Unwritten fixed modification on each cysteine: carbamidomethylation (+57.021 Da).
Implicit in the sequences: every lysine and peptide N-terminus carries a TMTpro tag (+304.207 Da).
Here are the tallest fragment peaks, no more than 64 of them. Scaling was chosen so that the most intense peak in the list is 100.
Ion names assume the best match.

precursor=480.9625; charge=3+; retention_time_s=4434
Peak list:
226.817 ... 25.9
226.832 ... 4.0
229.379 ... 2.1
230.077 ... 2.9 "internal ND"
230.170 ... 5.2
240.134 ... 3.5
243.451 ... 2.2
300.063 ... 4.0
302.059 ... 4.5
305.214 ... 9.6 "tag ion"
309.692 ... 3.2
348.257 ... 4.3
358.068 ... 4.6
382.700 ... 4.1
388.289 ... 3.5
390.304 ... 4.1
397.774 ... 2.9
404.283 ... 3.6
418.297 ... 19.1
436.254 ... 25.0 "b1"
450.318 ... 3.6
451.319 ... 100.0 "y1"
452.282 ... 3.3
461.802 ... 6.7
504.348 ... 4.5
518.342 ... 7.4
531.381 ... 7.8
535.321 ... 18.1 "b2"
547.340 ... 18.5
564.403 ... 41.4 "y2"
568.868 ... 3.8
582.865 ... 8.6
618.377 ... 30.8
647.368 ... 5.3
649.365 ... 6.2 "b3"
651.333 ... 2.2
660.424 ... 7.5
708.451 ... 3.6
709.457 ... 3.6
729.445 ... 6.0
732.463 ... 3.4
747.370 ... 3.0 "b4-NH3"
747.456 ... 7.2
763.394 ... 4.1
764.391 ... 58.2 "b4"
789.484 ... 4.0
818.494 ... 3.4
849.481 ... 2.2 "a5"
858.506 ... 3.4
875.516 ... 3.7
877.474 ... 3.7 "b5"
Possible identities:
#1 MVNDLLK (0.99)
PTMs: only the fixed ones; Chemical formula: C52[13C]14H115N11[15N]4O17S; Matched intensity: 52%; Bond coverage: 6 of 6; Observed mass: 1439.866 Da; Order not shown by the fragments: none

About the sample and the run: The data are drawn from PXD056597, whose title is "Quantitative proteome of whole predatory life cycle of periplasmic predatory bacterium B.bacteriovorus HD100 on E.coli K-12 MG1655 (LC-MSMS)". In terms of species, the sample is from Bdellovibrio bacteriovorus HD100. Conditions of this sample: strain: HD100 and K-12 MG1655; material: cell pellet; genotype: wild type; medium: Ca/HEPES buffer. Cleavage enzyme: trypsin. Spectrometer: Orbitrap Fusion Lumos.